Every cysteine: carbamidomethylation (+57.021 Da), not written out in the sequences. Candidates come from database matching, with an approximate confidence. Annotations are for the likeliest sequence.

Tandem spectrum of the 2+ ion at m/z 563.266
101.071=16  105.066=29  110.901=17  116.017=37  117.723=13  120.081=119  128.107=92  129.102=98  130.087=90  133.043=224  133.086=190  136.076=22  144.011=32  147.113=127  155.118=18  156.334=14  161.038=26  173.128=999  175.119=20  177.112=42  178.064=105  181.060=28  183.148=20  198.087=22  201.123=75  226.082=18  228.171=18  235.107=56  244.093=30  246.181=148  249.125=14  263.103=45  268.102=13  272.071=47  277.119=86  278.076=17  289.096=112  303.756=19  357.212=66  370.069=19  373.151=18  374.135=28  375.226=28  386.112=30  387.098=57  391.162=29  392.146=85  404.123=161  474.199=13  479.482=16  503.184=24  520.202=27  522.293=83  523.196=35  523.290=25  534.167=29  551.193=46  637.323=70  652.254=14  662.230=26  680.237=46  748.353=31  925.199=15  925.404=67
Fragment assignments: y1 +K = 147.11 | y2 +V = 246.18 | y3 +E = 375.23 | y4 +F = 522.29 | y5 +D = 637.32 | y7 +CQ = 925.40 | b2 +SI = 201.12 | y1-H2O = 129.10 | y1-NH3 = 130.09 | y2-H2O = 228.17 | y3-H2O = 357.21 | y6-NH3 = 748.35 | a2 = 173.13 | internal-DF-CO = 235.11 | internal-QD = 244.09 | internal-FE-CO = 249.13 | internal-DF = 263.10 | internal-FE = 277.12 | internal-CQ = 289.10 | internal-DFE-H2O = 374.14 | internal-QDF = 391.16 | internal-DFE = 392.15 | internal-CQD = 404.12 | internal-QDFE = 520.20 | internal-CQDF = 551.19 | Q immonium = 101.07 | F immonium = 120.08 | C(cam) immonium = 133.04
Best hit: SICQDFEVK (firm)
Molecular formula: C48H76N12O17S; Calculated monoisotopic mass: 1124.5172 Da; Explained intensity: 71%; Bonds covered: 6 of 8; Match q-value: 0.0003; From protein: Thioredoxin domain-containing protein 5 homolog (prtp, Q9VYV3); Location: 229-237; Organism: Drosophila melanogaster; Neutral mass: 1124.517 Da; Order not fixed by the main ion series: S1-I2, C3-Q4

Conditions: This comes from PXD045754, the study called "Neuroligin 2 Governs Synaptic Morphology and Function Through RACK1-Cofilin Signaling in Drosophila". The sample analysed here came from Drosophila melanogaster. Recorded for this sample: extract: affinity pull-down. Enzymatic digestion was performed using trypsin. The instrument was Q Exactive, and the fragmentation method was HCD.